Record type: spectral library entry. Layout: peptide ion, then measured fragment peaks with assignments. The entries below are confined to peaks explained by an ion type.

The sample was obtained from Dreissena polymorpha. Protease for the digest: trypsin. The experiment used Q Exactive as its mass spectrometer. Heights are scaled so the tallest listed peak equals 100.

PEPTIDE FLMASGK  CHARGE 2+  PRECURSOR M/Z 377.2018
	120.081 = 100 imm. F
	86.097 = 45 imm. L/I
	233.165 = 38 a2+
	493.243 = 26 y5+
	291.166 = 22 y3+
	129.102 = 20 y1-H2O+
	84.081 = 18 imm. K-NH3
	362.204 = 15 y4+
	147.113 = 13 y1+
	204.134 = 12 y2+
	261.159 = 7 b2+
	130.086 = 7 y1-NH3+
	606.324 = 6 y6+
	104.053 = 6 imm. M
	203.084 = 4 internal MA
	186.123 = 3 y2-H2O+
	344.192 = 3 y4-H2O+
	60.045 = 2 imm. S
	217.136 = 2 internal LM-CO
	175.089 = 2 internal MA-CO
	245.132 = 2 internal LM
	273.155 = 2 y3-H2O+
	475.233 = 2 y5-H2O+
Reliability: 99%

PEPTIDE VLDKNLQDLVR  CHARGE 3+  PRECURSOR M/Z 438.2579
	857.484 = 100 y7+
	185.165 = 88 a2+
	743.441 = 63 y6+
	175.119 = 61 y1+
	502.297 = 55 y4+
	387.272 = 54 y3+
	630.358 = 52 y5+
	244.130 = 29 internal DK
	550.808 = 25 y9++
	213.160 = 22 b2+
	613.331 = 21 y5-NH3+
	274.187 = 18 y2+
	840.459 = 18 y7-NH3+
	229.117 = 14 internal LD
	201.124 = 14 internal LD-CO
	484.285 = 14 y4-H2O+
	542.293 = 14 y9-NH3++
	493.292 = 13 y8++
	607.345 = 12 y10++
	358.171 = 7 internal DKN
	471.253 = 6 internal LDKN
	112.087 = 6 imm. R-NH3
	158.093 = 6 y1-NH3+
	484.776 = 5 y8-NH3++
	598.833 = 5 y10-NH3++
	985.574 = 5 y8+
	257.159 = 4 y2-NH3+
Reliability: 99%

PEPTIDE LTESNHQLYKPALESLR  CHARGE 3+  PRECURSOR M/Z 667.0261
	785.451 = 100 y7+
	187.144 = 41 a2+
	393.229 = 23 y7++
	1076.605 = 22 y9+
	175.119 = 20 y1+
	688.398 = 19 y6+
	617.363 = 16 y5+
	215.139 = 14 b2+
	1189.694 = 14 y10+
	810.375 = 14 b7+
	913.551 = 12 y8+
	923.455 = 10 b8+
	943.497 = 10 y16++
	504.278 = 10 y4+
	1317.754 = 10 y11+
	375.235 = 9 y3+
	197.128 = 9 b2-H2O+
	169.097 = 8 internal PA
	892.967 = 8 y15++
	1086.531 = 7 b9+
	884.461 = 7 y15-NH3++
	828.450 = 7 y14++
	467.200 = 5 internal SNHQ
	141.102 = 5 internal PA-CO
	266.124 = 5 internal HQ
	906.440 = 5 b8-NH3+
	468.185 = 5 internal ESNH
	292.165 = 4 internal YK
	288.203 = 4 y2+
	202.082 = 4 internal SN
	231.097 = 4 internal TE
Reliability: 99%